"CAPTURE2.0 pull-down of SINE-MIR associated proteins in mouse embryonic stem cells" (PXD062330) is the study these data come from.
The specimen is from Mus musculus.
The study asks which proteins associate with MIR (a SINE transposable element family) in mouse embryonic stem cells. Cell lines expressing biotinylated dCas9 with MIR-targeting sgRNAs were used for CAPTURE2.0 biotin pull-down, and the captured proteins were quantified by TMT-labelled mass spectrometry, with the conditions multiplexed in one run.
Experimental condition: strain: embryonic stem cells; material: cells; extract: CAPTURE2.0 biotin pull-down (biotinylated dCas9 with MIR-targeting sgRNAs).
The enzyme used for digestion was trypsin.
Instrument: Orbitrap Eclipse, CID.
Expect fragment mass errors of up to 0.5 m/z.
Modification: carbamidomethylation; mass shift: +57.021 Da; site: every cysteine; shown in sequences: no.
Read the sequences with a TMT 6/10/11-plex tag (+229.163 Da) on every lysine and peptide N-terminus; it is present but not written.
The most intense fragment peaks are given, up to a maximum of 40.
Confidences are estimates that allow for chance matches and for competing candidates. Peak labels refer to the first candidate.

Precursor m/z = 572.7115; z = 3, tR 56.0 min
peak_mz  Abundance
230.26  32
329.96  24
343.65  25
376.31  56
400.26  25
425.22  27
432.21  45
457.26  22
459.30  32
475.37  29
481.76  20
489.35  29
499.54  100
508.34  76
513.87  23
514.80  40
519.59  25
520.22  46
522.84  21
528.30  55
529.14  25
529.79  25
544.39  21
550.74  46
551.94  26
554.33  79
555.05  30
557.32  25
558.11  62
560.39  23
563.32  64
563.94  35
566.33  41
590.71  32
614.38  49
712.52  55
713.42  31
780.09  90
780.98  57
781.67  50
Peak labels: 376.31: y1+; 489.35: y2+; 459.30: y6++; 343.65: b2++; 400.26: b3++; 529.79: b5++; 558.11: b6++; 614.38: b7++
Leading candidate: KVLEEGLLK, very likely, 95%
Mods: only the fixed ones; Theoretical neutral mass: 1715.1165 Da; Precursor mass error: -2.3 ppm; Intensity explained: 19%; Bonds covered: 6 of 8; From protein: Myb-binding protein 1A (Mybbp1a, Q7TPV4); Protein positions: 285-293; Precursor neutral mass: 1715.113 Da